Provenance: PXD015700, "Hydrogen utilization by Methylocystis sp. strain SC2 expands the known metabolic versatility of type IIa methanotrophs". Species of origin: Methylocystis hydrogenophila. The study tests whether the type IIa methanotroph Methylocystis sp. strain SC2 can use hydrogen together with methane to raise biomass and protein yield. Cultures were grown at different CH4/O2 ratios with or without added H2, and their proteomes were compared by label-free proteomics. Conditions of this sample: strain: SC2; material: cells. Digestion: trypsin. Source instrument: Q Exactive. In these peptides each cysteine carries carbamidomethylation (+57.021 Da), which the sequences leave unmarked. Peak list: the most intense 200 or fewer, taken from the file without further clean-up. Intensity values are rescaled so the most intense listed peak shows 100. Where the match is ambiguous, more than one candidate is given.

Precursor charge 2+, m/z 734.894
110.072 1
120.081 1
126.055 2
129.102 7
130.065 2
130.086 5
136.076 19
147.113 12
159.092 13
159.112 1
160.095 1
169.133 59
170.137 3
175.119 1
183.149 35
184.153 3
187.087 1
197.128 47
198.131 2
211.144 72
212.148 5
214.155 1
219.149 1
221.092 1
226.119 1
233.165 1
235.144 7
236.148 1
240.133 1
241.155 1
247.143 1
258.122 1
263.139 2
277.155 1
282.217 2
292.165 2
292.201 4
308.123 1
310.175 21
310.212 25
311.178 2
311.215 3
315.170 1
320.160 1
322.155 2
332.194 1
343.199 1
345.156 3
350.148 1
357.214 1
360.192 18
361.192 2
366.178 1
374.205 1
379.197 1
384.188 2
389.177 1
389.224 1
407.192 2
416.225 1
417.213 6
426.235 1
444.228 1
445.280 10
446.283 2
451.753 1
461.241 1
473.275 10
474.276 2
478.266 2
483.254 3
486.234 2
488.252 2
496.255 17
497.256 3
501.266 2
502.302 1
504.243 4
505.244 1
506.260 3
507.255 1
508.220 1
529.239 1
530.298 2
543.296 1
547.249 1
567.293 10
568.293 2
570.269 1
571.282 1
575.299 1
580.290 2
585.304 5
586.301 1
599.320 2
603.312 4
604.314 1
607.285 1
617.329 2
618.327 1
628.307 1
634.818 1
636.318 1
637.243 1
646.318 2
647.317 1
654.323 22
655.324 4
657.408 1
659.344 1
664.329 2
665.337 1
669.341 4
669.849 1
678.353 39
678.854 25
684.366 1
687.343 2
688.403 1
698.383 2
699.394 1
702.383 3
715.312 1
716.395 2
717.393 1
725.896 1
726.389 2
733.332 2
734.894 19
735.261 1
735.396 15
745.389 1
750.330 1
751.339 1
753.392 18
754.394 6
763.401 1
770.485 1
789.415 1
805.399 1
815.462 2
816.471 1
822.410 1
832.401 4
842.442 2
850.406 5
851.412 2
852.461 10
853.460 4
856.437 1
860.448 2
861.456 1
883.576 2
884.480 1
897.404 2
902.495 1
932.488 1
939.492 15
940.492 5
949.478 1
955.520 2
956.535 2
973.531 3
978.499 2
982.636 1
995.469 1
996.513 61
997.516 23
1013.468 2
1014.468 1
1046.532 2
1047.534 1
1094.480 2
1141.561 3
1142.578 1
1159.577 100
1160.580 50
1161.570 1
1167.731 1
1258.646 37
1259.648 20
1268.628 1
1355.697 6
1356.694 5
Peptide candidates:
  LPVYGSVVSAWYK [high, 99%]
Mods: none | Molecular formula: C72H105N15O18 | Matched intensity: 90% | Bond coverage: 12 of 12 | Observed mass: 1467.773 Da | Order not fixed by the main ion series: none
Peak assignments:
y(10)	1159.577
b(2)	211.144
y(9)	996.513
int(PV-CO)	169.133
y(10) isotope	1160.580
int(PV)	197.128
y(12)++	678.353
y(11)	1258.646
a(2)	183.149
b(3)	310.212
y(12)++ isotope	678.854
y(9) isotope	997.516
y(5)	654.323
y(2)	310.175
y(11) isotope	1259.648
precursor++	734.894
immonium Y	136.076
y(6)	753.392
int(PVY)	360.192
y(3)	496.255
precursor++ isotope	735.396
y(8)	939.492
immonium W	159.092
y(1)	147.113
y(7)	852.461
b(4)	473.275
y(4)	567.293
a(4)	445.280
int(VY-CO)	235.144
y(1)-H2O	129.102
y(12)	1355.697
int(PVYG)	417.213
y(6) isotope	754.394
y(8) isotope	940.492
y(1)-NH3	130.086
b(2) isotope	212.148
y(12) isotope	1356.694
y(5) isotope	655.324
y(12)-H2O++	669.341
y(7) isotope	853.460
b(3)-H2O	292.201
int(PVYGSV)	603.312
int(PVYGS)	504.243
y(10)-H2O	1141.561
y(3) isotope	497.256
b(10)	973.531
int(SAW)	345.156
b(3) isotope	311.215
a(2) isotope	184.153
int(PV-CO) isotope	170.137
int(VY)	263.139
int(PV) isotope	198.131
y(9)-H2O	978.499
a(3)	282.217
b(10)-H2O	955.520
int(WY-CO)	322.155
int(PVY) isotope	361.192
y(2)-H2O	292.165
b(7)	716.395
y(4) isotope	568.293
b(7)-H2O	698.383
b(6)	617.329
b(6)-H2O	599.320
y(10)++	580.290
b(8)	815.462
b(5)	530.298
int(VYGS)	407.192
a(4) isotope	446.283
y(2) isotope	311.178
b(4) isotope	474.276
int(AW)	258.122
y(12)-H2O++ isotope	669.849
y(10)-H2O++	571.282
int(GSVV)	343.199
int(YGS)	308.123
b(9)-H2O	884.480
int(WY)	350.148
a(5)	502.302
int(VYG)	320.160
int(PVYGSV) isotope	604.314
b(9)	902.495
b(7) isotope	717.393
int(YG)	221.092
y(5)-H2O	636.318
y(8)-H2O++	461.241
int(SAWY)	508.220
a(7)	688.403
b(8) isotope	816.471
precursor-H2O++	725.896
b(6) isotope	618.327
int(PVYGS) isotope	505.244
int(VVSA)	357.214
int(VY-CO) isotope	236.148
immonium W isotope	160.095